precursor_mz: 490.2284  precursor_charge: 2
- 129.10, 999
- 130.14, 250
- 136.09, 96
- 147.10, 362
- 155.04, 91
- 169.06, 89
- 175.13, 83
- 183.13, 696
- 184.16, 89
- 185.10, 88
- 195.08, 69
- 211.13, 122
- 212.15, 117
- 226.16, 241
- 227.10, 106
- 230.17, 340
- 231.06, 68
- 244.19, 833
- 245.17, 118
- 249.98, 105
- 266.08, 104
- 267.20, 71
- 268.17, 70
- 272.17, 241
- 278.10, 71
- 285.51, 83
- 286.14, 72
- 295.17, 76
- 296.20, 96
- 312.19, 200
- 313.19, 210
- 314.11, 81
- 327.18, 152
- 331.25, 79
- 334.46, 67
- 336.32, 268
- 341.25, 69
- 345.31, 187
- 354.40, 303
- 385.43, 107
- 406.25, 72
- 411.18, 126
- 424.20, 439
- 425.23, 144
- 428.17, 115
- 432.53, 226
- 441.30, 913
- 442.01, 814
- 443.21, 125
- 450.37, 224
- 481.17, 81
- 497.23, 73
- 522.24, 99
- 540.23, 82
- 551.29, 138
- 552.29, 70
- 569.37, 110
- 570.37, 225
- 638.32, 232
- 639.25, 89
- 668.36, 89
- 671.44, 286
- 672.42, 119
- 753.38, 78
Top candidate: KEVPDS[Phospho]PK - 0.98
Formula: C39H67N10O17P
Precursor error: -0.1 ppm
From protein: Abasic site processing protein HMCES (Hmces, Q8R1M0)
Residues: 297-304
Species: Mus musculus
Precursor neutral mass: 978.442 Da
Residues the ladder does not order: K1-V3, P4-D5
Marked peaks:
- y1-18, 129.10
- y1, 147.10
- y2-18, 226.16
- a2, 230.17
- y2, 244.19
- y5(2+), 312.19
- y3-98, 313.19
- y3, 411.18
- y4-98, 428.17
- parent-98(2+), 441.30
- parent-18(2+), 481.17
- b5-18, 551.29
- b5, 569.37
- b6-98, 638.32
- b6-98 isotope, 639.25
- y7-98, 753.38

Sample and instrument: Species of origin: Mus musculus. Instrument used: Orbitrap Fusion Lumos. Fragment masses are of low resolution, good to about 0.5 m/z.